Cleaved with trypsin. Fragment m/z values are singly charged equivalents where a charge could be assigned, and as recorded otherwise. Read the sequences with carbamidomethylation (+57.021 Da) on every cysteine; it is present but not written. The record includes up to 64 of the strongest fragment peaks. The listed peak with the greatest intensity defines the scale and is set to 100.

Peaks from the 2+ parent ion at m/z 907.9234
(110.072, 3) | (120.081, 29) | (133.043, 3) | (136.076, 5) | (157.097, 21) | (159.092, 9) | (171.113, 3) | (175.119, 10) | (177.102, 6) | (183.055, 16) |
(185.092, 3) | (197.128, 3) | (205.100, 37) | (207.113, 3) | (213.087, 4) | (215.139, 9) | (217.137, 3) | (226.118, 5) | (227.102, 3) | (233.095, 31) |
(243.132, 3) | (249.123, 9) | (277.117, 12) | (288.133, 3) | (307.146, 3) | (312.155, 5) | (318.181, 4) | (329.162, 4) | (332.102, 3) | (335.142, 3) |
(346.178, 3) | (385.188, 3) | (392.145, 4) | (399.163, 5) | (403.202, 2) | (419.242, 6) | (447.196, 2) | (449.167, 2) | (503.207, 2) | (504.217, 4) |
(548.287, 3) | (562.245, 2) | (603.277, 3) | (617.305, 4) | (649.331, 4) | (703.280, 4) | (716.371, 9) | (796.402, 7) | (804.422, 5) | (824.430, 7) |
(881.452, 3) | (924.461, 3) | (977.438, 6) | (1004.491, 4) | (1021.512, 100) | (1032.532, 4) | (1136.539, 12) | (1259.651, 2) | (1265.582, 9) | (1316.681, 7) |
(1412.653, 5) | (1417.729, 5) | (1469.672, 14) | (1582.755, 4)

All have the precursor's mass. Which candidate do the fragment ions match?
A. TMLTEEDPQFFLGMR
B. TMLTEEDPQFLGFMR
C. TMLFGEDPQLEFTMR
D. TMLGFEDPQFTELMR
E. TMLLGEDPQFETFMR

D
How many b and y ions match? 5 for A, 5 for B, 10 for C, 15 for D and 5 for E.

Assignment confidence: 99%
Matched peaks:
120.081  imm F
171.113  LG internal
175.119  y1
185.092  DP-CO internal
205.100  a2
213.087  DP internal
215.139  EL-CO internal
226.118  PQ internal
233.095  b2
243.132  EL internal
249.123  FT internal
277.117  FE internal
318.181  a3
346.178  b3
385.188  b4-H2O
392.145  FED internal
403.202  b4
419.242  y3
449.167  GFED internal
548.287  y4
603.277  PQFTE internal
649.331  y5
796.402  y6
924.461  y7
1004.491  y8-NH3
1021.512  y8
1136.539  y9
1265.582  y10
1412.653  y11
1469.672  y12
1582.755  y13